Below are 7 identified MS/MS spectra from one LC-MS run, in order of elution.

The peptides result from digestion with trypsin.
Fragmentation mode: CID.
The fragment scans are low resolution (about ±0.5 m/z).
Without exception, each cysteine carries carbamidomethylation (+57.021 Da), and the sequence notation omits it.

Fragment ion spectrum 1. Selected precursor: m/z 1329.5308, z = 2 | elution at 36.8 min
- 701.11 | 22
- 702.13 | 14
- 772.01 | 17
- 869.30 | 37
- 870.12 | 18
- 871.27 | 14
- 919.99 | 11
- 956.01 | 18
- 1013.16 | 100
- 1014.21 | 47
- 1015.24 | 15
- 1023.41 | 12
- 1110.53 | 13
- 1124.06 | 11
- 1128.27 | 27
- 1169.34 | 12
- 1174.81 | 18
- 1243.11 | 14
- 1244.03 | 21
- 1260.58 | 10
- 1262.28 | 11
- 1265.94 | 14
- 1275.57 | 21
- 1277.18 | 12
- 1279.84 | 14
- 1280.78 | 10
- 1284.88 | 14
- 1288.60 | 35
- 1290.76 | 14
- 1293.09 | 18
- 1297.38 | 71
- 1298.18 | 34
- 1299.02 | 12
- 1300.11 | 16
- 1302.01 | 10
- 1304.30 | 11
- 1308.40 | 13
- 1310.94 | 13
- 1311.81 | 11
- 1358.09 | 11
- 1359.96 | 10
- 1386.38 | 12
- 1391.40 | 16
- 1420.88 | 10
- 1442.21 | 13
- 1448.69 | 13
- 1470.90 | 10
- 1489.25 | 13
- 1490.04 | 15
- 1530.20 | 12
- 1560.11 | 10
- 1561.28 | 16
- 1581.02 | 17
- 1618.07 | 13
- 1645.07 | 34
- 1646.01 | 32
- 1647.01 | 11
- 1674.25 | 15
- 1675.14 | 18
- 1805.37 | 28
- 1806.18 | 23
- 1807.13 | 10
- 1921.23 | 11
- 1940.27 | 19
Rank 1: M[Oxidation]YQGGAGGDMGGAMDDDGPSAGGASGAGPK
Probability: 0.85
Lower-ranked matches: none of these (confidence 0.15)
Chemical formula: C104H160N32O44S3
Bonds covered: 8 of 29
Observed mass: 2657.047 Da
Assigned peaks: 701.11: y9; 772.01: y10; 1013.16: y13; 1128.27: y14; 1243.11: y15; 1358.09: y16; 1489.25: y17; 1805.37: y21; 1169.34: b13; 1300.11: b14; 1530.20: b16; 1645.07: b17; 956.01: y12 or a10; 1674.25: y20 or a18; 1014.21: y13 iso1; 1646.01: b17 iso1; 1806.18: y21 iso1

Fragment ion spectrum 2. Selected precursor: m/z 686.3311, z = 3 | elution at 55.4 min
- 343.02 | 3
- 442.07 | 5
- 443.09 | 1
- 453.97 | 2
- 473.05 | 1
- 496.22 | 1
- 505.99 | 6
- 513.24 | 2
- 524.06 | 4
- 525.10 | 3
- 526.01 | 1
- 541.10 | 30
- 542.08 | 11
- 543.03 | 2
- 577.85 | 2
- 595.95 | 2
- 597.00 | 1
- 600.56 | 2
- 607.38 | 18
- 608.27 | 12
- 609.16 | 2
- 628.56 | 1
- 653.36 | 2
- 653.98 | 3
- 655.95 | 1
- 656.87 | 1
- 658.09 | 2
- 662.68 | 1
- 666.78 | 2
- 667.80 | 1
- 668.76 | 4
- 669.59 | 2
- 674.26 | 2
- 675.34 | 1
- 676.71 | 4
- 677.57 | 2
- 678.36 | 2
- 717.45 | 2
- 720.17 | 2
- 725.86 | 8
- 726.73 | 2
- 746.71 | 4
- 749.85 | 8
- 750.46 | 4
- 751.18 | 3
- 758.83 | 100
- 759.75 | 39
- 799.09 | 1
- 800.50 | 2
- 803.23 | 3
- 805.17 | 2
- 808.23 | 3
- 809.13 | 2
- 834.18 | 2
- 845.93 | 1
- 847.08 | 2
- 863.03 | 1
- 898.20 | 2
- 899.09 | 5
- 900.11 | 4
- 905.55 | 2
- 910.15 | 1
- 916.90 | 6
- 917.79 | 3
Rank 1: VDLNVPLDDNQNITDDTR
Probability: 0.90
Chemical formula: C84H137N25O35
Bonds covered: 5 of 17
Observed mass: 2055.971 Da
Assigned peaks: 505.99: y4; 607.38: y5; 758.83: y13^2+; 808.23: y14^2+; 442.07: b4; 541.10: b5; 751.18: b7; 725.86: b13^2+; 524.06: b5-NH3; 443.09: b4 iso1; 542.08: b5 iso1

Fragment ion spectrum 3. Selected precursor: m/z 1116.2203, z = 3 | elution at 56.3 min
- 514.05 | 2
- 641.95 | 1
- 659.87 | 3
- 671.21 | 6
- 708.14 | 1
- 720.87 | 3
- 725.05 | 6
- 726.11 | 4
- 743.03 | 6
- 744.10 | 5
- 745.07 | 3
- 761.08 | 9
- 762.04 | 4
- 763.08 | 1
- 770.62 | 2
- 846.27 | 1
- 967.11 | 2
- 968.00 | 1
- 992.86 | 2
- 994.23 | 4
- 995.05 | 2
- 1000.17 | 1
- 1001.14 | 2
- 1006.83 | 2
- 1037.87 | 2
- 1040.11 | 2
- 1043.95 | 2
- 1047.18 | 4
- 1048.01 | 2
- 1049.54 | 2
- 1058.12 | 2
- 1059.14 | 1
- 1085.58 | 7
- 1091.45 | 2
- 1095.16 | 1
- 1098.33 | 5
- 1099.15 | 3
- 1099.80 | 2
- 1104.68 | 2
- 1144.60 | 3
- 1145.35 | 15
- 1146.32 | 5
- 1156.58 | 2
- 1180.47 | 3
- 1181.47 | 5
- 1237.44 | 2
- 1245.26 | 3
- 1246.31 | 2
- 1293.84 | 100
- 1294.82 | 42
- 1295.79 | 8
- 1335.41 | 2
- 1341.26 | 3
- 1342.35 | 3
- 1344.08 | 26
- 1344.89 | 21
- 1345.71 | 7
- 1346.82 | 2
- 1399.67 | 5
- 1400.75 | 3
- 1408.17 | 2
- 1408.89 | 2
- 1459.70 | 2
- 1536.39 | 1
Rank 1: AEETTQTPEAPVPVEEVVVPEAEKPVAEDEK
Probability: 0.90
Chemical formula: C145H232N34O56
Bonds covered: 8 of 30
Observed mass: 3345.639 Da
Assigned peaks: 720.87: y13^2+; 1047.18: y19^2+; 1145.35: y21^2+; 1180.47: y22^2+; 1245.26: y23^2+; 1293.84: y24^2+; 1344.08: y25^2+; 1408.17: y26^2+; 761.08: b7; 762.04: b7 iso1

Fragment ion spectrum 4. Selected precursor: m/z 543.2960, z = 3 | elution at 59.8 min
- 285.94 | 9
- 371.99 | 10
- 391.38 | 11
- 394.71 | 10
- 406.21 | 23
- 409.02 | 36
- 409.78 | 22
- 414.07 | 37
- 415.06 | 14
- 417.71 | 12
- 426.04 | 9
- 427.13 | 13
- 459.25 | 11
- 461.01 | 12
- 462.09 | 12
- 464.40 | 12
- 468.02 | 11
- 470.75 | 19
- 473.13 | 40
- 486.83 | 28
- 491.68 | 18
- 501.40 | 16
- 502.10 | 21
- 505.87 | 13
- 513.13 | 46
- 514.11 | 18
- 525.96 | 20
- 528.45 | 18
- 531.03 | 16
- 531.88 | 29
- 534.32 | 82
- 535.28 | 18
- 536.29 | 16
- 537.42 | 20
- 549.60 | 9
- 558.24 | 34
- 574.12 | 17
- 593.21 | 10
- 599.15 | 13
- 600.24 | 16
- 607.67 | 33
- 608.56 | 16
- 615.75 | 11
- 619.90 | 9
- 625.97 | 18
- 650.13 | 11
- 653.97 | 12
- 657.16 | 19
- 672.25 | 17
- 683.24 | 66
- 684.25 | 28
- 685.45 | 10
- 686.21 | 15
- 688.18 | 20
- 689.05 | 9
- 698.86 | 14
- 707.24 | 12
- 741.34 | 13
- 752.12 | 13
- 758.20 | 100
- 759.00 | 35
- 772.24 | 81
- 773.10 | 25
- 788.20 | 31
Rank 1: M[Oxidation]VDVLNEQGIVPGIK
Probability: 0.99
Chemical formula: C71H122N18O23S
Bonds covered: 7 of 14
Observed mass: 1626.866 Da
Assigned peaks: 414.07: y4; 513.13: y5; 683.24: y7; 406.21: y8^2+; 470.75: y9^2+; 461.01: b4; 574.12: b5; 688.18: b6; 409.02: b7^2+; 473.13: b8^2+; 558.24: b10^2+; 607.67: b11^2+; 741.34: b14^2+ or y14^2+; 415.06: y4 iso1; 514.11: y5 iso1; 684.25: y7 iso1; 689.05: b6 iso1

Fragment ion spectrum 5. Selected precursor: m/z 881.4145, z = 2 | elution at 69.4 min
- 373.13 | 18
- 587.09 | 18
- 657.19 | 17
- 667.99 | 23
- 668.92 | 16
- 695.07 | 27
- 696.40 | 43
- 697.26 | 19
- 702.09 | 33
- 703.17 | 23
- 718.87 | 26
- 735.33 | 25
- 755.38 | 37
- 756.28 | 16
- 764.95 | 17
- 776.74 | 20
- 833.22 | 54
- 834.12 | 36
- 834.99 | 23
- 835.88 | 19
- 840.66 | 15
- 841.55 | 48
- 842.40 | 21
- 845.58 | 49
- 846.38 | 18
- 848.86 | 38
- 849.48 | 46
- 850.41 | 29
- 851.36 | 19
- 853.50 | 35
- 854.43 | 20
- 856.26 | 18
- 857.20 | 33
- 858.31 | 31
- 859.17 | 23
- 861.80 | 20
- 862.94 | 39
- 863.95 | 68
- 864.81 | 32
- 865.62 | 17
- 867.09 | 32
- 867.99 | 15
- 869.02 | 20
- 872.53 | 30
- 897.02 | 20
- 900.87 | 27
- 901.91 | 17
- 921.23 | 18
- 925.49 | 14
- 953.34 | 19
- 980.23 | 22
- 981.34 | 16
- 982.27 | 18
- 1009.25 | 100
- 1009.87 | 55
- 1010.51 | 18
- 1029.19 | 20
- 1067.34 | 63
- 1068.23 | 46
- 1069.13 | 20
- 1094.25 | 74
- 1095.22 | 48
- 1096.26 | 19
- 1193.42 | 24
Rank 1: YEEM[Oxidation]VNFMDTLVVR
Probability: 0.90
Chemical formula: C77H120N18O25S2
Bonds covered: 8 of 13
Observed mass: 1760.814 Da
Assigned peaks: 373.13: y3; 587.09: y5; 702.09: y6; 833.22: y7; 980.23: y8; 1094.25: y9; 1193.42: y10; 735.33: y12^2+; 667.99: b5; 764.95: b6-NH3; 834.12: y7 iso1; 981.34: y8 iso1; 1095.22: y9 iso1

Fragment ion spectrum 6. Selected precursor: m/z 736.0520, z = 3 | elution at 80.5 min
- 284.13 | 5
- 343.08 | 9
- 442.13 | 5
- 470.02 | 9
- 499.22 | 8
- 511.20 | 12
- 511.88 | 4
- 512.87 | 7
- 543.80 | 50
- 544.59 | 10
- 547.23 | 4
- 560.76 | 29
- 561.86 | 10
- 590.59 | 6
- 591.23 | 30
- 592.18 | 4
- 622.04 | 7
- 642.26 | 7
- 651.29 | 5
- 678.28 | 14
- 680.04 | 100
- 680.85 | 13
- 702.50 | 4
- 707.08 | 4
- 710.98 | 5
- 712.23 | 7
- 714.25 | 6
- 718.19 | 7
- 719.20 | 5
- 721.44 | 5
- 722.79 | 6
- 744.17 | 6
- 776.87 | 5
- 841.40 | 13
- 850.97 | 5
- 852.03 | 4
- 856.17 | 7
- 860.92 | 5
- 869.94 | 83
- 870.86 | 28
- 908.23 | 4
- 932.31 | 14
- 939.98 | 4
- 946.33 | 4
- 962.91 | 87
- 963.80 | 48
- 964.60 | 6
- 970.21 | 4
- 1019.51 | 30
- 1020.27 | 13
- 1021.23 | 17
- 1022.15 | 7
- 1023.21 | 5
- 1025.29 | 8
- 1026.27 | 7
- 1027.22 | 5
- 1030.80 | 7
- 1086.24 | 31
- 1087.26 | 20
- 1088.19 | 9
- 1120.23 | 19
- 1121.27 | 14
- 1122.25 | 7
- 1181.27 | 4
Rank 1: VYCPLFAIGVPGDFNGGVPVK
Probability: 0.90
Chemical formula: C104H156N24O27S
Bonds covered: 6 of 20
Observed mass: 2205.134 Da
Assigned peaks: 343.08: y3; 442.13: y4; 499.22: y5; 1086.24: y11; 543.80: y11^2+; 678.28: y14^2+; 1021.23: b9; 511.20: b9^2+; 1120.23: b10; 560.76: b10^2+; 946.33: b8-H2O; 932.31: y9 or b18^2+; 1022.15: b9 iso1; 1087.26: y11 iso1; 1121.27: b10 iso1

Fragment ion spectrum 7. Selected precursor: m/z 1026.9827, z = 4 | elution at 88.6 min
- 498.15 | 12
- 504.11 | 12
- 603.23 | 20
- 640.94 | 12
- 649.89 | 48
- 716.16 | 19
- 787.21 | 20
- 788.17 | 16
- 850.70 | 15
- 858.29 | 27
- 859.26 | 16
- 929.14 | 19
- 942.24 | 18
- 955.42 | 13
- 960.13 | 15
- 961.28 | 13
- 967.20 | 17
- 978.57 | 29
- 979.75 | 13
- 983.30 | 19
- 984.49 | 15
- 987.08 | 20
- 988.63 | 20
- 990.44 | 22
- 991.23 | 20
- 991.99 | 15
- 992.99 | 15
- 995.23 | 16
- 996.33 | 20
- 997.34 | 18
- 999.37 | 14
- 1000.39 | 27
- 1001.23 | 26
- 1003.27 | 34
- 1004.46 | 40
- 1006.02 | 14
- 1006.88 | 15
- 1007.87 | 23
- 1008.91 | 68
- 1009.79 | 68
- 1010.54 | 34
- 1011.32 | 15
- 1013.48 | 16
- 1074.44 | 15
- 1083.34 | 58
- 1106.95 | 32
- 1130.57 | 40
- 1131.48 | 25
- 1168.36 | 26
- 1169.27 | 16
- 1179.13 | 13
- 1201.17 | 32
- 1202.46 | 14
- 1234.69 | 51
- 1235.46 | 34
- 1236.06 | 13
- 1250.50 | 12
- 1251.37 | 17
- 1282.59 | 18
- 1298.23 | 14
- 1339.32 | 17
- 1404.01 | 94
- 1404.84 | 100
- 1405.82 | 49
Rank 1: AATSGQAFPQCVFDHWDM[Oxidation]LSSDPLEPGSQAAAIVTDIR
Probability: 0.90
Chemical formula: C178H270N48O60S2
Bonds covered: 6 of 37
Observed mass: 4103.902 Da
Assigned peaks: 504.11: y4; 603.23: y5; 649.89: y13^2+; 996.33: y27^3+; 960.13: b17^2+; 1234.69: b22^2+; 1404.01: b25^2+; 498.15: b6-H2O